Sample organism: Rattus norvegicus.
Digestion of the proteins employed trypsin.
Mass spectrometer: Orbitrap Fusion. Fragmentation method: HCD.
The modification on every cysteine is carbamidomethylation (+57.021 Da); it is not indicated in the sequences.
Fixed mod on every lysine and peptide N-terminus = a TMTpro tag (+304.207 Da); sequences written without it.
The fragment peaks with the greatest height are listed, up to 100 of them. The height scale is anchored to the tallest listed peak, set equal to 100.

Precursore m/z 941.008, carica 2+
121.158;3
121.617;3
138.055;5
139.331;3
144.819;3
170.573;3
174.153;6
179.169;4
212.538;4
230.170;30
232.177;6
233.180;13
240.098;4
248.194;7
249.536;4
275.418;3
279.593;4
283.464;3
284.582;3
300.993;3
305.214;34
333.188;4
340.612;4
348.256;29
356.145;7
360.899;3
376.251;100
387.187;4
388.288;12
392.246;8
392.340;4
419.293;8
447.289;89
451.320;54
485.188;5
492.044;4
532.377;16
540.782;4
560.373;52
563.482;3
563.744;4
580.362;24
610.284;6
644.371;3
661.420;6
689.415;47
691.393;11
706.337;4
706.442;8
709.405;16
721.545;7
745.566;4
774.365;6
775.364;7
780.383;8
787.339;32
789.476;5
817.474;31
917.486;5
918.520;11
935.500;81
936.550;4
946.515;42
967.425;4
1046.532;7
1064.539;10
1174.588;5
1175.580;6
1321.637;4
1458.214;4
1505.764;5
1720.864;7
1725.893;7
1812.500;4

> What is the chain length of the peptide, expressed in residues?
It has 11 residues.

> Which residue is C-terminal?
Lysine, i.e. K.

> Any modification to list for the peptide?
None to report.

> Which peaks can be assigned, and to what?
y1 +K 451.320, y2 +E 580.362, y3 +E 709.405, y5 +PE 935.500, y6 +E 1064.539, y8 +EQ 1321.637, y10 +AL 1505.764, b1 +A 376.251, b2 +A 447.289, b3 +L 560.373, b4 +E 689.415, b5 +Q 817.474, b6 +E 946.515, y3-H2O 691.393, y5-H2O 917.486, y6-H2O 1046.532, y7-H2O 1174.588, y7-NH3 1175.580, a1 348.256, a2 419.293, a3 532.377, a4 661.420, a5 789.476, a6 918.520, internal-EPE 356.145, internal-EPEE 485.188, whole tag 305.214

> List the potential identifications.
  AALEQEPEEEK (prob. 0.99)

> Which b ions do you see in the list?
b1, b2, b3, b4, b5 and b6.

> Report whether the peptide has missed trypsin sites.
It has none.

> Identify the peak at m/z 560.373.
What appears at m/z 560.373 is b3, namely the first 3 residues (AAL), charge 1+.